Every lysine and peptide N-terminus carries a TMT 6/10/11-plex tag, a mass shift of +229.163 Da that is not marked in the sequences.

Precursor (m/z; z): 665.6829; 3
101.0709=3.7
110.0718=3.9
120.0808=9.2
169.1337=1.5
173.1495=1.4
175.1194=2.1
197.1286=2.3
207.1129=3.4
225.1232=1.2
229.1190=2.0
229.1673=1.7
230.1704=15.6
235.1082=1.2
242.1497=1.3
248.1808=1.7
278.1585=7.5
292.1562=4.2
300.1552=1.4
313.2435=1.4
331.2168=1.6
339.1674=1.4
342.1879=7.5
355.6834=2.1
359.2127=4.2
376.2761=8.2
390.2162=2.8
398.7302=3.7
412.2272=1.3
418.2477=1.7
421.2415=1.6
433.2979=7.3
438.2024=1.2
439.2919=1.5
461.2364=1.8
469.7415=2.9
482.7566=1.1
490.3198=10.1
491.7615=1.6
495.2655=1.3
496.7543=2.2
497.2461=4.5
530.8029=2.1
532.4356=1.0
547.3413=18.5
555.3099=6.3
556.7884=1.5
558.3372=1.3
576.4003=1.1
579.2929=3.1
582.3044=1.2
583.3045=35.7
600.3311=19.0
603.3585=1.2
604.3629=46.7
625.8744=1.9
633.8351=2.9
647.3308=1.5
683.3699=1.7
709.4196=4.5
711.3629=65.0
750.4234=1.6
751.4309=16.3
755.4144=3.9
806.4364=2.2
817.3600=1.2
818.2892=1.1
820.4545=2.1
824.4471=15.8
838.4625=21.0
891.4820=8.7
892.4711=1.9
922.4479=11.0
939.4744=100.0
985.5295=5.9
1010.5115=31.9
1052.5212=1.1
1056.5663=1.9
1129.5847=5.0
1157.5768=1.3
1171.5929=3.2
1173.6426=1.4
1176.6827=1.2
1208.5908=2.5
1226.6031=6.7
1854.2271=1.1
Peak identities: 101.0709 imm Q, 110.0718 imm H, 120.0808 imm F, 207.1129 int(FS-CO), 229.1190 int(LD), 230.1704 tag ion, 235.1082 int(FS), 242.1497 int(QL), 292.1562 b_3^2, 300.1552 int(LDA), 331.2168 a_1, 359.2127 b_1, 376.2761 y_1, 418.2477 a_2, 433.2979 y_2, 461.2364 b_6-H2O^2, 490.3198 y_3, 496.7543 b_7-H2O^2, 497.2461 b_7-NH3^2, 547.3413 y_4, 555.3099 a_3, 579.2929 b_8^2, 583.3045 b_3, 604.3629 y_5, 633.8351 y_11-H2O^2, 683.3699 a_4, 711.3629 b_4, 751.4309 y_6, 806.4364 b_5-H2O, 820.4545 y_7-H2O, 824.4471 b_5, 838.4625 y_7, 922.4479 b_6-NH3, 939.4744 b_6, 985.5295 y_8, 1010.5115 b_7, 1056.5663 y_9, 1129.5847 a_8, 1157.5768 b_8, 1171.5929 y_10, 1226.6031 b_9-H2O
Top candidate: ESHQLDAFSFGGGGK, high
Formula: C83[13C]8H137N21[15N]2O27 | Monoisotopic mass: 1994.0263 Da | Explained intensity: 81% | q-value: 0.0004

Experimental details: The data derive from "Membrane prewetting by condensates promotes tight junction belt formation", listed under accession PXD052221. The sample under study is from Canis lupus familiaris. Experimental condition: strain: MDCK-II. The proteins underwent trypsin digestion. The instrument was Orbitrap Fusion Lumos.